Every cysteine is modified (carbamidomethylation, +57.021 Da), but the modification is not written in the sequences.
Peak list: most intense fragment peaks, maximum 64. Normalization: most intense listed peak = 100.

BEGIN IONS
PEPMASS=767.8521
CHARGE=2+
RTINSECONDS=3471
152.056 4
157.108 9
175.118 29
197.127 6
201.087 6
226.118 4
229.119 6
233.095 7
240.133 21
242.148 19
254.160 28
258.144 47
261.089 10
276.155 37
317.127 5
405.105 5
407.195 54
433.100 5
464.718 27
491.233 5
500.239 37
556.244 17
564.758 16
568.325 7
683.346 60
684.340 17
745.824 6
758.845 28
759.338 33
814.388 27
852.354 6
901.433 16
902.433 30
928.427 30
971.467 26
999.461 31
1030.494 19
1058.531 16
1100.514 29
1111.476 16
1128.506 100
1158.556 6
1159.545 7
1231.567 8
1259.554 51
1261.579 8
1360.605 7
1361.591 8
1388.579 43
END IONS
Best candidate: RPGSGLDMNAEMEK
Assignment confidence: secure, 99%
Also possible: none
Elemental formula: C61H103N19O23S2
Theoretical neutral mass: 1533.6916 Da
Taxon: Ruegeria pomeroyi
Precursor neutral mass: 1533.690 Da
Order taken from the database: R1-P2, G3-L6
Ion assignments: y2 +EK at 276.155 | y3 +M at 407.195 | y7 at 852.354 | b2 +RP at 254.160 | b6 at 568.325 | b7 +D at 683.346 | b8 +M at 814.388 | b9 +N at 928.427 | b9^2 at 464.718 | b10 +A at 999.461 | b10^2 at 500.239 | b11 +E at 1128.506 | b11^2 at 564.758 | b12 +M at 1259.554 | b13 +E at 1388.579 | y2-H2O at 258.144 | b10-H2O^2 at 491.233 | b11-NH3 at 1111.476 | b11-NH3^2 at 556.244 | a10 at 971.467 | a11 at 1100.514 | prec-H2O^2 at 758.845 | prec-NH3^2 at 759.338 | internal AE at 201.087 | internal LD at 229.119 | internal EM-CO at 233.095 | internal EM at 261.089 | internal MNA at 317.127

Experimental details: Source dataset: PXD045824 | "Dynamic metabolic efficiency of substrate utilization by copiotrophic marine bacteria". Organisms in this study: Alteromonas macleodii and Ruegeria pomeroyi DSS-3. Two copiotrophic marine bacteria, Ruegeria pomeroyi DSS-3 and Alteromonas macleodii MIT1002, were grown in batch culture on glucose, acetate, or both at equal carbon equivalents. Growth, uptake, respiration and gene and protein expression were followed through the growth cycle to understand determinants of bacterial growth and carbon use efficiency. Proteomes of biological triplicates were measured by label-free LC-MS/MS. Conditions of this sample: strain: DSS-3; material: cells; medium: acetate. Peptides were produced with trypsin as the protease. Measured on Orbitrap Fusion.